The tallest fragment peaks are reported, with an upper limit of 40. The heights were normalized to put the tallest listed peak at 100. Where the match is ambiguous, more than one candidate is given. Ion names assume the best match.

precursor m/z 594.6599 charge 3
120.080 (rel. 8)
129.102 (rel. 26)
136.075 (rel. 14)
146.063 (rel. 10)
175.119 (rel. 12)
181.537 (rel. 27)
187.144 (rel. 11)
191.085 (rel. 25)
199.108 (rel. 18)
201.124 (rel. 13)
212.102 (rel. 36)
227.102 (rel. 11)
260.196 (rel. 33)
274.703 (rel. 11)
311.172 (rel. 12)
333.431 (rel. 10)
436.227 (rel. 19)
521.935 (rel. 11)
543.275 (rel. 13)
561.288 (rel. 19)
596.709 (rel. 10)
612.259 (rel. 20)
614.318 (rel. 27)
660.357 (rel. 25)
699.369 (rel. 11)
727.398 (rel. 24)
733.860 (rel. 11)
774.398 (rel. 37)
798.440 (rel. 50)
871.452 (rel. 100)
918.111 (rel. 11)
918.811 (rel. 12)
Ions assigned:
m/z 871.452: y8
m/z 798.440: b8
m/z 774.398: y7
m/z 212.102: PN internal
m/z 260.196: y2
m/z 614.318: b6
m/z 129.102: y1-H2O
m/z 660.357: y6
m/z 727.398: b7
m/z 612.259: PNVEGD internal
m/z 561.288: y5
m/z 436.227: y8^2+
m/z 543.275: y5-H2O
m/z 311.172: PNV internal
Candidate peptides:
1) VKGDVDLALPNVEGDLK	firm, 99%
Molecular formula: C78H132N20O27
Mass error: +0.4 ppm
Intensity explained: 65%
Cleavages seen: 8 of 16
Species: Mus musculus
Residues the ladder does not order: V1-D6, E13-D15, L16-K17

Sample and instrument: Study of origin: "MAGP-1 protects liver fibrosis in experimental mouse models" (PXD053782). The biological source of the sample is Mus musculus. Sample conditions: material: liver extracellular matrix scaffold; genotype: wild type (Mfap2+/+ littermate); treatment: carbon tetrachloride (CCl4) injection; time: 8 weeks of CCl4; extract: decellularized insoluble matrix, in-solution digest. The protease here was trypsin. Tandem mass spectra were obtained on LTQ Orbitrap Elite by means of HCD fragmentation.